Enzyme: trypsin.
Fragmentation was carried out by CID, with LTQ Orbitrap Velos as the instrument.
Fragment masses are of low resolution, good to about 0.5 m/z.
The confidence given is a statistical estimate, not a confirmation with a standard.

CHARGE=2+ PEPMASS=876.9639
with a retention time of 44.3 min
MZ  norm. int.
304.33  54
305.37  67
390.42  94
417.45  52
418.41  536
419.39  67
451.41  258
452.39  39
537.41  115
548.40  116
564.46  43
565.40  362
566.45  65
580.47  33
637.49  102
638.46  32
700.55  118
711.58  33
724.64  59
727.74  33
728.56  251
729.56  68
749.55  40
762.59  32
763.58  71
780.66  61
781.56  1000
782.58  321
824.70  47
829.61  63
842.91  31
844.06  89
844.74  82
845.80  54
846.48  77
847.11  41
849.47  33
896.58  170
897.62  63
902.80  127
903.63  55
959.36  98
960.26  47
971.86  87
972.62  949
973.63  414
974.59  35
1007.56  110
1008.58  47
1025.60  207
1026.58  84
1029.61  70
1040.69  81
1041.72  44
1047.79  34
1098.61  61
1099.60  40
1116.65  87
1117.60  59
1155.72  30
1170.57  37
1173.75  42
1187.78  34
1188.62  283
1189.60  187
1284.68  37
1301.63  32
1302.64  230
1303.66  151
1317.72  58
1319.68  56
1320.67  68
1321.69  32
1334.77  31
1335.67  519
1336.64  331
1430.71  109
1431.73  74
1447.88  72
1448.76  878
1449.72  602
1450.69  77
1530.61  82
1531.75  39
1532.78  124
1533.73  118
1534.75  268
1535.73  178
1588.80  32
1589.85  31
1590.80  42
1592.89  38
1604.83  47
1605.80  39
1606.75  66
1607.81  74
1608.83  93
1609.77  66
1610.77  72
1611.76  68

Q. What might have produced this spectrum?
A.
1) (itraq8)-LFYEDGSGEK(itraq8) | 0.99

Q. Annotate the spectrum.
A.
a1 390.42
b1 418.41
b1 isotope 419.39
y1 451.41
y1 isotope 452.39
a2 537.41
b2-NH3 548.40
b2 565.40
b2 isotope 566.45
y2 580.47
y3 637.49
y3 isotope 638.46
a3 700.55
y4 724.64
b3 728.56
b3 isotope 729.56
y5-H2O 763.58
y5 781.56
y5 isotope 782.58
a4 829.61
y6 896.58
y6 isotope 897.62
b5 972.62
b5 isotope 973.63
y7-H2O 1007.56
y7 1025.60
y7 isotope 1026.58
b6 1029.61
b7-H2O 1098.61
b7-H2O isotope 1099.60
b7 1116.65
b7 isotope 1117.60
b8-H2O 1155.72
y8-H2O 1170.57
b8 1173.75
y8 1188.62
y8 isotope 1189.60
b9-H2O 1284.68
b9 1302.64
b9 isotope 1303.66
y9-H2O 1317.72
y9 1335.67
y9 isotope 1336.64

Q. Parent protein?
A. Plexin-B2 (Plxnb2, A6K7K6, Rattus norvegicus), residues 132 to 141.